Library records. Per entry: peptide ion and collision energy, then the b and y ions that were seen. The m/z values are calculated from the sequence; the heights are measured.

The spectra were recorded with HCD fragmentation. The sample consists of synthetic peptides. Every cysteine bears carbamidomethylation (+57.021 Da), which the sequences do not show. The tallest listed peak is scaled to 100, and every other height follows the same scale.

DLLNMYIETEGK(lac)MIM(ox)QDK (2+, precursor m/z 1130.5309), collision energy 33
147.113	59	y1
229.118	100	b2
342.202	60	b3
390.198	25	y3
456.245	45	b4
537.234	88	y4
587.286	59	b5
650.318	33	y5
740.355	26	b12²⁺
781.358	28	y6
1038.496	43	y8
1268.586	43	y10
1397.629	36	y11
1510.713	50	y12

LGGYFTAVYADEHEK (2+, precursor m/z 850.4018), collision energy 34
147.113	28	y1
171.113	15	b2
228.134	6	b3
391.198	9	b4
710.351	20	b7
728.321	32	y6
809.419	100	b8
891.384	89	y7
1061.490	84	y9

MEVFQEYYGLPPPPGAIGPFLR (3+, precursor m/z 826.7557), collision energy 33
175.119	20	y1
218.139	4	y3²⁺
261.090	22	b2
288.203	2	y2
360.159	11	b3
464.274	28	y9²⁺
507.227	4	b4
512.801	100	y10²⁺
532.324	8	y4
561.327	42	y11²⁺
589.346	18	y5
609.853	39	y12²⁺
635.286	4	b5
702.430	6	y6
764.328	10	b6
773.467	6	y7
830.488	14	y8
927.392	6	b7
927.541	57	y9
1024.594	71	y10
1109.588	4	y20²⁺
1121.647	39	y11
1147.476	8	b9
1218.699	24	y12
1260.561	4	b10

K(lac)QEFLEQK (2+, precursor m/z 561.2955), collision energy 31
147.113	92	y1
275.171	47	y2
329.182	87	b2
359.692	1	b5²⁺
397.208	22	y6²⁺
404.214	45	y3
458.225	36	b3
517.298	47	y4
605.293	19	b4
664.366	37	y5
718.377	25	b5
793.409	100	y6
921.468	31	y7

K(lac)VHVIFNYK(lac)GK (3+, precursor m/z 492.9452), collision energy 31
147.113	9	y1
202.629	1	y3²⁺
204.134	32	y2
219.129	5	b3²⁺
268.663	6	b4²⁺
284.160	11	y4²⁺
300.192	3	b2
325.205	6	b5²⁺
341.182	1	y5²⁺
398.739	2	b6²⁺
404.250	58	y3
414.716	2	y6²⁺
437.251	83	b3
455.761	3	b7²⁺
536.319	100	b4
567.314	43	y4
589.322	5	y9²⁺
638.856	1	y10²⁺
649.403	64	b5
681.357	45	y5
796.472	14	b6
828.425	26	y6
910.515	8	b7
941.509	4	y7
1073.578	1	b8